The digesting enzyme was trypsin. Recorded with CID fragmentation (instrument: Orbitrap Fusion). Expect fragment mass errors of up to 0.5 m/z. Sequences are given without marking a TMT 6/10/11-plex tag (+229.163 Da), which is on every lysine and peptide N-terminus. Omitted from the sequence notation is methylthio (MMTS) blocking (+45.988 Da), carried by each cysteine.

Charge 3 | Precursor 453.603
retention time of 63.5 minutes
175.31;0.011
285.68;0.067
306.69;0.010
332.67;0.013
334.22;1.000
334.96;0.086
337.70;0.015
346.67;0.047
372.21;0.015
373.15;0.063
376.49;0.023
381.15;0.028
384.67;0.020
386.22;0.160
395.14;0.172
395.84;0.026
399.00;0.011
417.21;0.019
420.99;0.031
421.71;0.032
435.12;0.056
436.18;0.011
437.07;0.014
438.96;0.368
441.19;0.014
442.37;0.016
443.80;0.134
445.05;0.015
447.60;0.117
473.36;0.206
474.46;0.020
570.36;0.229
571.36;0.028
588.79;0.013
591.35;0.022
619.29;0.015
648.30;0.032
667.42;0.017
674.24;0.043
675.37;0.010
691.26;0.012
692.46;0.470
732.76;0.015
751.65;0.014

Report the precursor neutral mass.
1357.787 Da. Working: subtract the proton mass 1.00728 from the m/z, then multiply by 3.

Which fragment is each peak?
y3^2+ = 285.68, y4^2+ = 334.22, b4^2+ = 346.67, y5^2+ = 384.67, b5-H2O^2+ = 386.22, b5^2+ = 395.14, b6^2+ = 443.80, prec-H2O^3+ = 447.60, y2 = 473.36, y2 isotope = 474.46, y3 = 570.36, y3 isotope = 571.36, b3 = 591.35, y4 = 667.42, b4 = 692.46

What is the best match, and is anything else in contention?
* VLCTPPPK - 99%